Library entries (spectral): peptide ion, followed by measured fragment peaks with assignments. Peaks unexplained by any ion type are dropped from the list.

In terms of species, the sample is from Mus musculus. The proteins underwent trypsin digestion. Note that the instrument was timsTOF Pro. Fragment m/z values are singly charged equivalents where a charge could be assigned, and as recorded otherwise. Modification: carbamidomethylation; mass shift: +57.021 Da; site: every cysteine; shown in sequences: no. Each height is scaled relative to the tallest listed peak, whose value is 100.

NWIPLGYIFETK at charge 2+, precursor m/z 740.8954
273.133 22 a2
283.118 2 b2-H2O
284.102 4 b2-NH3
301.128 22 b2
396.205 2 b3-H2O
397.190 3 b3-NH3
414.212 23 b3
431.226 4 int PLGY
524.269 9 y4
544.309 5 int PLGYI
637.355 5 y5
691.378 2 int PLGYIF
800.411 3 y6
857.439 14 y7
970.529 5 y8
1049.568 3 y9-H2O
1067.574 100 y9
1180.657 16 y10
Certainty: 99%

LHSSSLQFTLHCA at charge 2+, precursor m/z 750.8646
251.150 7 b2
338.180 2 b3
387.144 6 y3
625.326 2 b6
748.349 4 y6
900.442 2 b8
1001.502 4 b9
1076.515 3 y9
1096.572 2 b10-H2O
1163.549 3 y10
1250.580 12 y11
1251.642 9 b11
1369.629 4 y12-H2O
1387.638 15 y12
1411.686 3 b12
1500.720 100 parent
Certainty: 99%

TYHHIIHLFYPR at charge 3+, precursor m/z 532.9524
237.121 6 a2
251.148 6 int HI
255.142 8 y2-NH3
364.233 21 int HII
384.167 4 b3-H2O
402.177 19 b3
435.234 14 y3
501.294 9 int HHII
511.242 6 a4
539.236 17 b4
582.302 100 y4
652.319 30 b5
695.386 75 y5
765.404 19 b6
832.445 42 y6
902.458 4 b7
945.530 33 y7
1058.609 20 y8
1195.677 38 y9
1332.733 33 y10
1495.798 13 y11
Certainty: 99%